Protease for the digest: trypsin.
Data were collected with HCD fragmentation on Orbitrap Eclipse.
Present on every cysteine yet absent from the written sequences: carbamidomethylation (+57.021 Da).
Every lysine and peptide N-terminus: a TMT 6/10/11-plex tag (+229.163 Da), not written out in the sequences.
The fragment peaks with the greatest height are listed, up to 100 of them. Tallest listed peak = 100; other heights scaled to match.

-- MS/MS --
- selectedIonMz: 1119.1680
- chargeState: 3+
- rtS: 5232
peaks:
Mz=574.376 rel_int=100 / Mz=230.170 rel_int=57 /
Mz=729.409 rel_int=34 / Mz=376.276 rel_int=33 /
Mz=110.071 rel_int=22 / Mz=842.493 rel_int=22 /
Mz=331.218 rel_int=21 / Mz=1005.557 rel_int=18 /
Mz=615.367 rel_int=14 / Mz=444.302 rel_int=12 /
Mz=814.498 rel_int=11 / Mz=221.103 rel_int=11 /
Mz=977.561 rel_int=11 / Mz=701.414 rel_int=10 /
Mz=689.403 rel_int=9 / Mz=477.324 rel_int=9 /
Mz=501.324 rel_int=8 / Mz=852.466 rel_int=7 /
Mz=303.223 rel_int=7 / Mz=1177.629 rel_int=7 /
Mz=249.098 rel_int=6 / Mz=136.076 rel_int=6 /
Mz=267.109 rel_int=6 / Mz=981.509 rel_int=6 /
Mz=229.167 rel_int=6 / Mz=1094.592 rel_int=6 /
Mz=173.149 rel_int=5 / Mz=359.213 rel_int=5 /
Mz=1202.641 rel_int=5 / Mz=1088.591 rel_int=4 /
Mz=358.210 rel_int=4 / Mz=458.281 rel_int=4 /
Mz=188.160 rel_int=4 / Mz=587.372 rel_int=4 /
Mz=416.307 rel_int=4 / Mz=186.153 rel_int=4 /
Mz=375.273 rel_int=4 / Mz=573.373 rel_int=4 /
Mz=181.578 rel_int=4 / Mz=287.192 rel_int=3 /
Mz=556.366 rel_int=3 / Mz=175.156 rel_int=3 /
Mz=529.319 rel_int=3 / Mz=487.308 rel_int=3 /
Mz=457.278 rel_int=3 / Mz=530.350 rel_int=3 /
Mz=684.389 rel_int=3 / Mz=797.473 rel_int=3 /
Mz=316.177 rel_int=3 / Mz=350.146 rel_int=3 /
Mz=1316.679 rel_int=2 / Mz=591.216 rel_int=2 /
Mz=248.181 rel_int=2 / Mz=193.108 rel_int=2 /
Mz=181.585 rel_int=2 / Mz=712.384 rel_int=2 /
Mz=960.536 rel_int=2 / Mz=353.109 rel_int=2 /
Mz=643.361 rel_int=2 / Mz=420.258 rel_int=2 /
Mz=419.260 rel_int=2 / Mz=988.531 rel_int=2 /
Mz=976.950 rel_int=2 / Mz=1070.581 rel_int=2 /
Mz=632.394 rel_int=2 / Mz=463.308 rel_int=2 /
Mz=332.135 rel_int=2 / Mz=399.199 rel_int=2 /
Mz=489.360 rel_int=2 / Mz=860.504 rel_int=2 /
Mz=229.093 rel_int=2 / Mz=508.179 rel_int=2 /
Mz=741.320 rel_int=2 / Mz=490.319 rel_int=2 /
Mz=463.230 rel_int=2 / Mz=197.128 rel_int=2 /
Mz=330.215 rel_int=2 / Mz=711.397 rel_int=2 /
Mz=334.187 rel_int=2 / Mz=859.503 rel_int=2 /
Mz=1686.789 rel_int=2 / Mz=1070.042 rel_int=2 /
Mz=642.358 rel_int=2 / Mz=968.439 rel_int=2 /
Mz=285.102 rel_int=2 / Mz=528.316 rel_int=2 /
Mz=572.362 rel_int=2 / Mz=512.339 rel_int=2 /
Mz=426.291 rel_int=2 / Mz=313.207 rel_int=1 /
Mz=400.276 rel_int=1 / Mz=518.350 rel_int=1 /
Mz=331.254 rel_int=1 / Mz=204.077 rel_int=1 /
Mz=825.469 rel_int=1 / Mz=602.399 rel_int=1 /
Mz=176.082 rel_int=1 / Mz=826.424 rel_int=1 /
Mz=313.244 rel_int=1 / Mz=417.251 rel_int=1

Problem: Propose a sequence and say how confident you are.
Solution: TLGNNLYM(ox)NNES(ph)GDEHM(ox)LEYDPTK
Match probability: 98%

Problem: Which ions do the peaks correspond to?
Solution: 110.071 -> Imm-H; 136.076 -> Imm-Y; 229.093 -> int(NN); 230.170 -> whole tag; 249.098 -> int(EH-H2O); 267.109 -> int(EH); 285.102 -> int(HM(ox)); 303.223 -> a1; 331.218 -> b1; 376.276 -> y1; 399.199 -> int(LGNN); 416.307 -> a2; 426.291 -> b2-H2O; 444.302 -> b2; 477.324 -> y2; 501.324 -> b3; 556.366 -> y3-H2O; 574.376 -> y3; 587.372 -> a4; 615.367 -> b4; 689.403 -> y4; 701.414 -> a5; 711.397 -> b5-H2O; 712.384 -> b5-NH3; 729.409 -> b5; 814.498 -> a6; 825.469 -> b6-NH3; 842.493 -> b6; 852.466 -> y5; 977.561 -> a7; 981.509 -> y6; 988.531 -> b7-NH3; 1005.557 -> b7; 1088.591 -> b8-CH4SO; 1094.592 -> y7; 1177.629 -> y8-CH4SO; 1202.641 -> b9-CH4SO; 1316.679 -> b10-CH4SO